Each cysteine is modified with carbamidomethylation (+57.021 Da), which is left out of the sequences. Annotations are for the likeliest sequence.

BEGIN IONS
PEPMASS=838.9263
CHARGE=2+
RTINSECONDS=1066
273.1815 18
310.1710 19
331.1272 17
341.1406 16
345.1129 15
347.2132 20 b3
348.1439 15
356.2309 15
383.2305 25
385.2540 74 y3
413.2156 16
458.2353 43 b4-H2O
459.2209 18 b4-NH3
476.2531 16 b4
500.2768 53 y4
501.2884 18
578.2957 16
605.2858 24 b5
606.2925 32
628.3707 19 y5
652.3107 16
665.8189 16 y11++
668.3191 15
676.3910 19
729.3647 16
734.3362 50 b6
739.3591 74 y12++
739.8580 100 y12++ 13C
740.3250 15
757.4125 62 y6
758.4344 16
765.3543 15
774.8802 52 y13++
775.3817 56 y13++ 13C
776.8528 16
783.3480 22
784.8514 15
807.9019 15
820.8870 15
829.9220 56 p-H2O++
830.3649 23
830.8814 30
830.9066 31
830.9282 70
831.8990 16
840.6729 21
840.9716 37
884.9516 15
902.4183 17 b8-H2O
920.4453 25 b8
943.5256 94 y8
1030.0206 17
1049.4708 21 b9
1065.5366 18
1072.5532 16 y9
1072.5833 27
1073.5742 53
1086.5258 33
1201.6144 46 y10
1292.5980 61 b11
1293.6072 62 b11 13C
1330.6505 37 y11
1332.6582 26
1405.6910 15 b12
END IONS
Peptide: KAFEEESVEKDIPR, almost certain
Monoisotopic mass: 1675.8417 Da
Intensity explained: 57%
From protein: Chitinase-like protein 3 (Chil3, O35744)
Residues: 164-177

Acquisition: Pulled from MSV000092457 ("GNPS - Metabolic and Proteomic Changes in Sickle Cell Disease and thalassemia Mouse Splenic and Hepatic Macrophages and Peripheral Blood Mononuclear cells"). Sample from Mus musculus. The study asks how macrophage metabolism and proteome are reprogrammed in two mouse models of beta-globin disorders: Berkeley sickle cell mice (Berk-ss) and beta-thalassemia mice (Hbbth3/+). Both are compared with background C57BL6/J mice. Spleen macrophages, liver macrophages and peripheral blood mononuclear cells were profiled by metabolomics and proteomics. Experimental condition: material: spleen macrophages; health: beta-thalassemia; genotype: Hbbth3/+ (heterozygous beta1/beta2 globin deletion). Protein cleavage by trypsin. MS instrument: timsTOF Pro 2.